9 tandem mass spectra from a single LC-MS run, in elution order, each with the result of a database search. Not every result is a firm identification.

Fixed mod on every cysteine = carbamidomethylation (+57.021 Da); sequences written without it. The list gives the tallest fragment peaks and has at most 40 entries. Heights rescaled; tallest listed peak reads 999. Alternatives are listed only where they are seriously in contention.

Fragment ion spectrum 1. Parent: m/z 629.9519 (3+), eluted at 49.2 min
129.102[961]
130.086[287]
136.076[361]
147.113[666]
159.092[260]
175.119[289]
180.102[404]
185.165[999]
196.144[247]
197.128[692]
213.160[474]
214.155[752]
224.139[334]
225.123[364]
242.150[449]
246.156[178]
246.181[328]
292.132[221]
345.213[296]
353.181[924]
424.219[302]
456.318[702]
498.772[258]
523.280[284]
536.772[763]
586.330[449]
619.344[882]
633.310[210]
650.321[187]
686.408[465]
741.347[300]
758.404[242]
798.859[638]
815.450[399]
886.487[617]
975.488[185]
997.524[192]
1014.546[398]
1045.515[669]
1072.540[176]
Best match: M(diox)KDTDSEEEIREAFR
Confidence: possible, 40%
Could also be: other (possible, 60%)
Assignments:
129.102[961] ?
130.086[287] ?
136.076[361] ?
147.113[666] ?
159.092[260] ?
175.119[289] y1
180.102[404] ?
185.165[999] ?
196.144[247] ?
197.128[692] ?
213.160[474] ?
214.155[752] ?
224.139[334] ?
225.123[364] ?
242.150[449] ?
246.156[178] ?
246.181[328] ?
292.132[221] b2
345.213[296] ?
353.181[924] ?
424.219[302] ?
456.318[702] ?
498.772[258] ?
523.280[284] ?
536.772[763] ?
586.330[449] ?
619.344[882] ?
633.310[210] y10(2+)
650.321[187] ?
686.408[465] ?
741.347[300] y12(2+)
758.404[242] ?
798.859[638] y13(2+)
815.450[399] ?
886.487[617] ?
975.488[185] ?
997.524[192] ?
1014.546[398] ?
1045.515[669] ?
1072.540[176] ?

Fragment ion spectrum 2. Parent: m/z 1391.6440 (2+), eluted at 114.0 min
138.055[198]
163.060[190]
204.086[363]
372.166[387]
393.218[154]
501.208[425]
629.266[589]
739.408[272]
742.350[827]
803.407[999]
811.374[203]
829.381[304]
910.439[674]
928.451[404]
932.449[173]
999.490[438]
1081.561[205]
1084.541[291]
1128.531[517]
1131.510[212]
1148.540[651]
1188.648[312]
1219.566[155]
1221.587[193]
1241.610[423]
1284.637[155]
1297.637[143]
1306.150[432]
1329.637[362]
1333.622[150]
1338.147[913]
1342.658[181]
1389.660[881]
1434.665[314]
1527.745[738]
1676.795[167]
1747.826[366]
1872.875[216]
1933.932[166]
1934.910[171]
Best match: unidentified

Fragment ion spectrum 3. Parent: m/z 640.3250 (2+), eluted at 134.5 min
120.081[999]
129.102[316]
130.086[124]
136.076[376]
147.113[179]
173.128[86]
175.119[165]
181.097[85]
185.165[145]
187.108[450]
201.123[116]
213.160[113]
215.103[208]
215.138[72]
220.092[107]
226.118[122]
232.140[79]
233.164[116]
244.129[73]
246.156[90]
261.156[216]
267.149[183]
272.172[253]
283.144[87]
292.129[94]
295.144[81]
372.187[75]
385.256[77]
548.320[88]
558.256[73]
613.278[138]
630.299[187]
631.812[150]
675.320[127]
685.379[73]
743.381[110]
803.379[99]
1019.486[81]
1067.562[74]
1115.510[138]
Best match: (carb)-RAPFDLFENK
Confidence: unlikely, 35%
Could also be: other (likely, 65%)
Assignments:
120.081[999] F immonium
129.102[316] y1-H2O
130.086[124] y1-NH3
136.076[376] ?
147.113[179] y1
173.128[86] ?
175.119[165] ?
181.097[85] ?
185.165[145] ?
187.108[450] ?
201.123[116] ?
213.160[113] ?
215.103[208] ?
215.138[72] ?
220.092[107] ?
226.118[122] ?
232.140[79] ?
233.164[116] ?
244.129[73] y2-NH3
246.156[90] ?
261.156[216] y2
267.149[183] ?
272.172[253] ?
283.144[87] ?
292.129[94] ?
295.144[81] ?
372.187[75] y3-H2O
385.256[77] ?
548.320[88] ?
558.256[73] ?
613.278[138] b5-NH3
630.299[187] b5
631.812[150] precursor-NH3(2+)
675.320[127] ?
685.379[73] ?
743.381[110] b6
803.379[99] ?
1019.486[81] b8
1067.562[74] ?
1115.510[138] b9-H2O

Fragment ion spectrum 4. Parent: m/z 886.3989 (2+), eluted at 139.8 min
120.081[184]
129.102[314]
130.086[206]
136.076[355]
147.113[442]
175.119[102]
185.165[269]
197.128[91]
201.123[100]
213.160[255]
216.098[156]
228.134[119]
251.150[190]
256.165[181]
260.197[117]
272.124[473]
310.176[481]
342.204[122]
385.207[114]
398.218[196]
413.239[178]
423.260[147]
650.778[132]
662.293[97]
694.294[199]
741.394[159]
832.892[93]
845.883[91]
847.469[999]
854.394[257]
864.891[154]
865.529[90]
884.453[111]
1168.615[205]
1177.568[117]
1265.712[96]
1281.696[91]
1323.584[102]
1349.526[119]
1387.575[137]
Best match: (carb)-DLISHDEM(ox)FSDIYK
Confidence: unlikely, 35%
Could also be: other (likely, 65%)
Assignments:
120.081[184] F immonium
129.102[314] y1-H2O
130.086[206] y1-NH3
136.076[355] Y immonium
147.113[442] y1
175.119[102] ?
185.165[269] ?
197.128[91] ?
201.123[100] ?
213.160[255] ?
216.098[156] ?
228.134[119] ?
251.150[190] ?
256.165[181] ?
260.197[117] ?
272.124[473] b2
310.176[481] y2
342.204[122] ?
385.207[114] b3
398.218[196] ?
413.239[178] ?
423.260[147] y3
650.778[132] y10(2+)
662.293[97] y11-CH4SO(2+)
694.294[199] y11(2+)
741.394[159] ?
832.892[93] ?
845.883[91] ?
847.469[999] ?
854.394[257] precursor-CH4SO(2+)
864.891[154] ?
865.529[90] ?
884.453[111] ?
1168.615[205] ?
1177.568[117] ?
1265.712[96] ?
1281.696[91] ?
1323.584[102] y11-CH4SO
1349.526[119] b11
1387.575[137] y11

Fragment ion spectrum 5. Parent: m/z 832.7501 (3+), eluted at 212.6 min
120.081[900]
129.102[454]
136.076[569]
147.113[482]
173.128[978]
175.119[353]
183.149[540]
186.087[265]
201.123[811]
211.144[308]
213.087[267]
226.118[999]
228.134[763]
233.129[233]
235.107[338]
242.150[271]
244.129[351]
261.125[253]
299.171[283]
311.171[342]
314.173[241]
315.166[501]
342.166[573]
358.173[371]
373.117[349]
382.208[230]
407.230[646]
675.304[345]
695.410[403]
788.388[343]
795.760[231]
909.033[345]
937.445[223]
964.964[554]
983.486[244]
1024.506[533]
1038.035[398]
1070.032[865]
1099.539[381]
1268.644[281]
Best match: (carb)-SINPLGGFVHYGEVTNDFVM(ox)LK
Confidence: possible, 40%
Could also be: other (possible, 60%)
Assignments:
120.081[900] F immonium
129.102[454] y1-H2O
136.076[569] Y immonium
147.113[482] y1
173.128[978] ?
175.119[353] ?
183.149[540] ?
186.087[265] ?
201.123[811] ?
211.144[308] ?
213.087[267] ?
226.118[999] b2-H2O
228.134[763] int LGG
233.129[233] ?
235.107[338] ?
242.150[271] ?
244.129[351] b2
261.125[253] ?
299.171[283] ?
311.171[342] ?
314.173[241] ?
315.166[501] int VTN
342.166[573] ?
358.173[371] b3
373.117[349] ?
382.208[230] int NPLG
407.230[646] y3
675.304[345] ?
695.410[403] ?
788.388[343] ?
795.760[231] ?
909.033[345] ?
937.445[223] ?
964.964[554] y17(2+)
983.486[244] y8
1024.506[533] ?
1038.035[398] y19-CH4SO(2+)
1070.032[865] y19(2+)
1099.539[381] ?
1268.644[281] ?

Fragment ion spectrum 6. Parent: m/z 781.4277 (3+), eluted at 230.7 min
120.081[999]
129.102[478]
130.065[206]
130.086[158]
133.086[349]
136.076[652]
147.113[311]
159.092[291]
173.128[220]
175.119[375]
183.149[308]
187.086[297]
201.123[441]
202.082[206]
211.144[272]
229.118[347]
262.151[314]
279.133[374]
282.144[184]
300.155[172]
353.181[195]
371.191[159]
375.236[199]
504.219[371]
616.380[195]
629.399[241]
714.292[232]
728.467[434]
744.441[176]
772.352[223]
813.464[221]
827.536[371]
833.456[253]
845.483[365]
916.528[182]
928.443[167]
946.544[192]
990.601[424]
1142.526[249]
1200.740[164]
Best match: SNVKPN(deam)SGELDPLYVVEVLLR
Confidence: likely, 70%
Could also be: SN(deam)VKPNSGELDPLYVVEVLLR (unlikely, 5%); other (unlikely, 25%)
Assignments (first sequence):
120.081[999] ?
129.102[478] ?
130.065[206] ?
130.086[158] ?
133.086[349] ?
136.076[652] Y immonium
147.113[311] ?
159.092[291] ?
173.128[220] ?
175.119[375] y1
183.149[308] ?
187.086[297] ?
201.123[441] ?
202.082[206] b2
211.144[272] ?
229.118[347] ?
262.151[314] ?
279.133[374] ?
282.144[184] int GEL-H2O
300.155[172] int GEL
353.181[195] ?
371.191[159] ?
375.236[199] ?
504.219[371] ?
616.380[195] ?
629.399[241] y5
714.292[232] ?
728.467[434] y6
744.441[176] ?
772.352[223] ?
813.464[221] ?
827.536[371] y7
833.456[253] ?
845.483[365] ?
916.528[182] ?
928.443[167] ?
946.544[192] ?
990.601[424] y8
1142.526[249] b11
1200.740[164] y10

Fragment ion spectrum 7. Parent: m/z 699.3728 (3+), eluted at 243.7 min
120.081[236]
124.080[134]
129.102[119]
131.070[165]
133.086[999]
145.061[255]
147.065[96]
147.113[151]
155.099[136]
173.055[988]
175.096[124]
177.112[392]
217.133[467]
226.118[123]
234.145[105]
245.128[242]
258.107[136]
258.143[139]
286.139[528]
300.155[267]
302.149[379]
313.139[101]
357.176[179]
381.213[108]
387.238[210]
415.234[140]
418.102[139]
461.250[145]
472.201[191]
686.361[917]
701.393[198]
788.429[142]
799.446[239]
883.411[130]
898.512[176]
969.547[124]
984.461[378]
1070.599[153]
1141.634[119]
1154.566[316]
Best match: (carb)-EIADLGEALATAVIPQWQK
Confidence: probable, 90%
Could also be: none found
Molecular formula: C94H150N24O30
Order not shown by the fragments: L5-L9, P15-Q16, W17-Q18
Assignments:
120.081[236] ?
124.080[134] ?
129.102[119] y1-H2O
131.070[165] ?
133.086[999] ?
145.061[255] a1
147.065[96] ?
147.113[151] y1
155.099[136] ?
173.055[988] b1
175.096[124] ?
177.112[392] ?
217.133[467] ?
226.118[123] int PQ
234.145[105] ?
245.128[242] ?
258.107[136] int GEA
258.143[139] a2
286.139[528] b2
300.155[267] int IAD
302.149[379] ?
313.139[101] ?
357.176[179] b3
381.213[108] ?
387.238[210] ?
415.234[140] ?
418.102[139] ?
461.250[145] y3
472.201[191] b4
686.361[917] y5
701.393[198] ?
788.429[142] ?
799.446[239] y6
883.411[130] ?
898.512[176] y7
969.547[124] y8
984.461[378] ?
1070.599[153] y9
1141.634[119] y10
1154.566[316] ?

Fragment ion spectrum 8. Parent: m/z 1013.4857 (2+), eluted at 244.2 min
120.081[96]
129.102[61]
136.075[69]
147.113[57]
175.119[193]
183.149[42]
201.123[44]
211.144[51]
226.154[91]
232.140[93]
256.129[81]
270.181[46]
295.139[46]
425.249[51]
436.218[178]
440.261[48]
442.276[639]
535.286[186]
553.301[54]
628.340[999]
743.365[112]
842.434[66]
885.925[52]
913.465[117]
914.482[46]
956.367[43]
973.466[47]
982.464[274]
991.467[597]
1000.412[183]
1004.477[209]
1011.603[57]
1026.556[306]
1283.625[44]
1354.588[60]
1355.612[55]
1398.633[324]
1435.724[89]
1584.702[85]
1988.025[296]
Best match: VNPT(ph)VFFDIAVDGEPLGR
Confidence: probable, 95%
Could also be: none found
Molecular formula: C89H137N22O30P
Order not shown by the fragments: V1-V5, F6-D8, G13-E14, P15-L16
Assignments:
120.081[96] F immonium
129.102[61] ?
136.075[69] ?
147.113[57] ?
175.119[193] y1
183.149[42] int PL-CO
201.123[44] ?
211.144[51] int PL
226.154[91] ?
232.140[93] y2
256.129[81] ?
270.181[46] ?
295.139[46] ?
425.249[51] y4-NH3
436.218[178] ?
440.261[48] ?
442.276[639] y4
535.286[186] ?
553.301[54] ?
628.340[999] y6
743.365[112] y7
842.434[66] y8
885.925[52] ?
913.465[117] y9
914.482[46] ?
956.367[43] ?
973.466[47] ?
982.464[274] ?
991.467[597] ?
1000.412[183] b8
1004.477[209] precursor-H2O(2+)
1011.603[57] ?
1026.556[306] y10
1283.625[44] ?
1354.588[60] ?
1355.612[55] ?
1398.633[324] b12
1435.724[89] y13
1584.702[85] b14
1988.025[296] ?

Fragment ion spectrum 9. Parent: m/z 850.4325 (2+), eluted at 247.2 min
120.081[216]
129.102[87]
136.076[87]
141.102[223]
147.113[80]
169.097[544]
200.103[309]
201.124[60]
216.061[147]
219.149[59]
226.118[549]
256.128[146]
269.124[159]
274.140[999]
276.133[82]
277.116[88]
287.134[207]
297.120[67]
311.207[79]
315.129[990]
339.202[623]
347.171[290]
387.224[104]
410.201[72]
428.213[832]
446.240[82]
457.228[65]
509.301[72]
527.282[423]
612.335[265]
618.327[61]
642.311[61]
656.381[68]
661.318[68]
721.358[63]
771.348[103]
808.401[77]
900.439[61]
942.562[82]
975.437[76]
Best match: (carb)-DGVLVDEFGLPQIPAS
Confidence: probable, 90%
Could also be: none found
Molecular formula: C76H118N18O26
Order not shown by the fragments: D1-G2, F8-G9, P11-Q12, P14-S16
Assignments:
120.081[216] F immonium
129.102[87] ?
136.076[87] ?
141.102[223] int PA-CO
147.113[80] ?
169.097[544] int PA
200.103[309] ?
201.124[60] ?
216.061[147] b2
219.149[59] ?
226.118[549] int PQ
256.128[146] y3-H2O
269.124[159] ?
274.140[999] y3
276.133[82] ?
277.116[88] int EF
287.134[207] a3
297.120[67] b3-H2O
311.207[79] ?
315.129[990] b3
339.202[623] int LPQ
347.171[290] ?
387.224[104] y4
410.201[72] b4-H2O
428.213[832] b4
446.240[82] ?
457.228[65] int LVDE
509.301[72] ?
527.282[423] b5
612.335[265] y6
618.327[61] ?
642.311[61] b6
656.381[68] ?
661.318[68] ?
721.358[63] ?
771.348[103] b7
808.401[77] ?
900.439[61] ?
942.562[82] ?
975.437[76] b9

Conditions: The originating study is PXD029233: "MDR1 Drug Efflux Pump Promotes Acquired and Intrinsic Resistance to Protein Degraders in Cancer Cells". The material is from Homo sapiens. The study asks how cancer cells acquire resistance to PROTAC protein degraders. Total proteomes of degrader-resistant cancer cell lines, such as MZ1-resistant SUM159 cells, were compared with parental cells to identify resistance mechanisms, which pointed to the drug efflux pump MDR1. Sample conditions: strain: SUM159; material: cancer cells; resistance: MZ1-resistant; extract: total proteome. Enzymatic digestion was performed using trypsin. MS/MS fragmentation: HCD.